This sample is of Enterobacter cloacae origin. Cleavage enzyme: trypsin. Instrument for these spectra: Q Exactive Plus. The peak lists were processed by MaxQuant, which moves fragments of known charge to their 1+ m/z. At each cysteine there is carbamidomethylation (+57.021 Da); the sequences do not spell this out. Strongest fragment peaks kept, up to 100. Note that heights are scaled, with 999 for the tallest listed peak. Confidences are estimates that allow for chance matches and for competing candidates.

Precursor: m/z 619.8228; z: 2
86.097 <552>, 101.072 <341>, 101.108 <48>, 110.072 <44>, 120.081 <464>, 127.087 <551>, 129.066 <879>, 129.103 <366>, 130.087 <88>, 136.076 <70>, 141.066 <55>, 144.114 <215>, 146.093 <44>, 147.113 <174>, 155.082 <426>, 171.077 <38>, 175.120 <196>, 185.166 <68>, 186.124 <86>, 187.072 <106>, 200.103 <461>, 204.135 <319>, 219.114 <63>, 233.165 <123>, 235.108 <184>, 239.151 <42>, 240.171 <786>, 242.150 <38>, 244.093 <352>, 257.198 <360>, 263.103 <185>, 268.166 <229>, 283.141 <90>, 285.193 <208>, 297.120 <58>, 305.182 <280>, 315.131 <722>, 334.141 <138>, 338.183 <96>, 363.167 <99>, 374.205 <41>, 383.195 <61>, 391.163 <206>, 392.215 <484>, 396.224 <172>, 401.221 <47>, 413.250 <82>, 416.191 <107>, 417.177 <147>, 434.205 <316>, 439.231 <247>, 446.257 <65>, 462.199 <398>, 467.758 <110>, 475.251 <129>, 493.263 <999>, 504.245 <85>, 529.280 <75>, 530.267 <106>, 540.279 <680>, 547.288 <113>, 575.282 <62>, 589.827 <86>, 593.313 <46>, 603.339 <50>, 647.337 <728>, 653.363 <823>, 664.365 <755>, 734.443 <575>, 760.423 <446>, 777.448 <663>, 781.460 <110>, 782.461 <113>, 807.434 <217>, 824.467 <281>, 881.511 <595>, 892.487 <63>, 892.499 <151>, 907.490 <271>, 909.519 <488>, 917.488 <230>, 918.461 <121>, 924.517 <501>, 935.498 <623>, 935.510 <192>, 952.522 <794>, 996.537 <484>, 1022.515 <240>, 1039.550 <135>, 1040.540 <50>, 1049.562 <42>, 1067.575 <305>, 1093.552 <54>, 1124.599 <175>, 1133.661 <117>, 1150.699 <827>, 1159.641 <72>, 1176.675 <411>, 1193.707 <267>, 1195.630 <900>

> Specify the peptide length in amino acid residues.
12 residues in total.

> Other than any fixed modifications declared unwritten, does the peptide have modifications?
Yes. To report: carbamylation on K7.

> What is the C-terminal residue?
Lysine, written K.

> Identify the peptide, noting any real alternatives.
#1 AGADFIK(carb)TSTGK	0.90

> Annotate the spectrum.
| m/z | ion |
|---|---|
| 86.097 | imm. L/I |
| 101.072 | a2 |
| 101.108 | imm. K |
| 120.081 | imm. F |
| 129.066 | b2 |
| 129.103 | y1-H2O |
| 130.087 | y1-NH3 |
| 147.113 | y1 |
| 186.124 | y2-H2O |
| 200.103 | b3 |
| 204.135 | y2 |
| 244.093 | internal GAD |
| 297.120 | b4-H2O |
| 305.182 | y3 |
| 315.131 | b4 |
| 334.141 | internal ADF |
| 374.205 | y4-H2O |
| 391.163 | internal GADF |
| 392.215 | y4 |
| 434.205 | a5 |
| 462.199 | b5 |
| 475.251 | y5-H2O |
| 493.263 | y5 |
| 547.288 | a6 |
| 575.282 | b6 |
| 647.337 | y6-NH3 |
| 664.365 | y6 |
| 760.423 | y7-NH3 |
| 777.448 | y7 |
| 907.490 | y8-NH3 |
| 924.517 | y8 |
| 1022.515 | y9-NH3 |
| 1039.550 | y9 |
| 1093.552 | y10-NH3 |

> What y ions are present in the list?
y1, y2, y3, y4, y5, y6, y7, y8 and y9.

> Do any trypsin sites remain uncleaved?
No.